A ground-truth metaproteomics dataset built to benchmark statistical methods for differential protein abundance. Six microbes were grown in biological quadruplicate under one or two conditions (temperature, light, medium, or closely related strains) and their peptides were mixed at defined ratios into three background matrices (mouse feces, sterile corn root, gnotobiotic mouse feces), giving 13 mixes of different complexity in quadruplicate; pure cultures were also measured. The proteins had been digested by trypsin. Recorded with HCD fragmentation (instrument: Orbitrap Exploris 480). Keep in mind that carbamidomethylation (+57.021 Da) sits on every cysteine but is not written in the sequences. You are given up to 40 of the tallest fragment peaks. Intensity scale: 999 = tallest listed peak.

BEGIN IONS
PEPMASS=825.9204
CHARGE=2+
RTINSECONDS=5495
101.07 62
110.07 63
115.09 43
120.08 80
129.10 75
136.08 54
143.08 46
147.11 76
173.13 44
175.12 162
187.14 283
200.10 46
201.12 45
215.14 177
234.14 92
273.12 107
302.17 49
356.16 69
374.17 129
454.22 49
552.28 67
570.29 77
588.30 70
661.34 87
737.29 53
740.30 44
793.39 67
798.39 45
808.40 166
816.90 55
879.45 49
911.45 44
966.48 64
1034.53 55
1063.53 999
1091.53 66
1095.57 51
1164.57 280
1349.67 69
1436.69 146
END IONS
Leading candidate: TLSGQTPSAFWNSVR (prob. 0.90)
PTMs: none | Elemental formula: C73H111N21O23 | Precursor error: +6.1 ppm | Backbone bonds with an ion: 9 of 14
Peaks accounted for: y(9) (1063.53); a(2) (187.14); y(10) (1164.57); b(2) (215.14); y(6) (808.40); y(1) (175.12); y(13) (1436.69); internal SGQT (374.17); internal SGQ (273.12); y(5) (661.34); F immonium (120.08); b(6)-18 (570.29); b(6) (588.30); y(12) (1349.67); y(8) (966.48); Q immonium (101.07); prec-18^2+ (816.90); y(7) (879.45); b(3) (302.17); internal LS (201.12); internal LS-28 (173.13)